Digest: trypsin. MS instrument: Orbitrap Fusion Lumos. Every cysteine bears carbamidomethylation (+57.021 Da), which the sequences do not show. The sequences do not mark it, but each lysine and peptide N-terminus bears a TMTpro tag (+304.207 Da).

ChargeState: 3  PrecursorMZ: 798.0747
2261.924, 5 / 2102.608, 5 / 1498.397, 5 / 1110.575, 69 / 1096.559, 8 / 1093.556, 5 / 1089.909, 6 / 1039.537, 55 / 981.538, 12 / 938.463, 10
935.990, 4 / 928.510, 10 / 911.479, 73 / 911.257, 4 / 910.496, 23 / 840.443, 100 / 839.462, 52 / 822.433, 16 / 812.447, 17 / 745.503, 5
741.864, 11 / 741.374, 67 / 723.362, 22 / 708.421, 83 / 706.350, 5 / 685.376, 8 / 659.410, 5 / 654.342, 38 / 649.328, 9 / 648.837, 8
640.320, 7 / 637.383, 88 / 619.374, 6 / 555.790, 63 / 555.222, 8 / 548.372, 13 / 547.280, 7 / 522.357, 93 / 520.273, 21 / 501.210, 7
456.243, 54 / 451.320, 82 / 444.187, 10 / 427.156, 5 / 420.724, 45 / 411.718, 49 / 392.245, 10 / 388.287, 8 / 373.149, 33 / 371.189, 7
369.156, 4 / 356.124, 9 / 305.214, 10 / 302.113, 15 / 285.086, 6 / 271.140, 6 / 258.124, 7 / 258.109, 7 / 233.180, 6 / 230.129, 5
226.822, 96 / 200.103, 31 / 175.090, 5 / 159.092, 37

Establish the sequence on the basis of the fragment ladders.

Precursor record: m/z 798.0747 | charge 3+ | neutral mass 2391.202 Da.

y ions in order from the C-terminus, measured from water plus a proton (19.018):
y1 451.320: +432.302 = K(+304.21)
y2 522.357: +71.037 = A
y3 637.383: +115.026 = D
y4 708.421: +71.038 = A
y5 839.462: +131.041 = M
y6 910.496: +71.034 = A
y7 981.538: +71.042 = A
y8 1096.559: +115.021 = D
From the last y ion up to MH+: 1295.65 = a gap, left open

Take a proton (1.007) as the start and read the b series from the N-terminus:
b1 392.245: +391.238 = S with the terminal +304.21
b3 654.342: +262.097 = maybe D + F, or M + M; order not shown
b4 741.374: +87.032 = S
b5 840.443: +99.069 = V
b6 911.479: +71.036 = A
b7 1039.537: +128.058 = Q
b8 1110.575: +71.038 = A

Across the two ladders, b 1110.575 to the complement of y 1096.559: 186.08 = W

Putting the steps together: S<gap 262.097>SVAQAWDAAMADAK. This is not a full sequence.

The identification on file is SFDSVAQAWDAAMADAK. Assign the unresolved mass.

- FD: calculated 262.095, observed 262.097
Calculated mass 2391.203 Da; observed 2391.202 Da.

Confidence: confident
Assigned peaks: y1 (451.320), y2 (522.357), y3 (637.383), y4 (708.421), y5 (839.462), y6 (910.496), y7 (981.538), y8 (1096.559), b1 (392.245), b3 (654.342), b4 (741.374), b5 (840.443), b6 (911.479), b7 (1039.537), b8 (1110.575), y3-H2O (619.374), y5-NH3++ (411.718), b4-H2O (723.362), b5-H2O (822.433), b8-NH3 (1093.556), a5 (812.447), AQ internal (200.103), AW-CO internal (230.129), DAA internal (258.109), AW internal (258.124), AQA internal (271.140), WD internal (302.113), AWD internal (373.149), AWDA internal (444.187), QAWD internal (501.210), imm(W) (159.092), intact tag (305.214)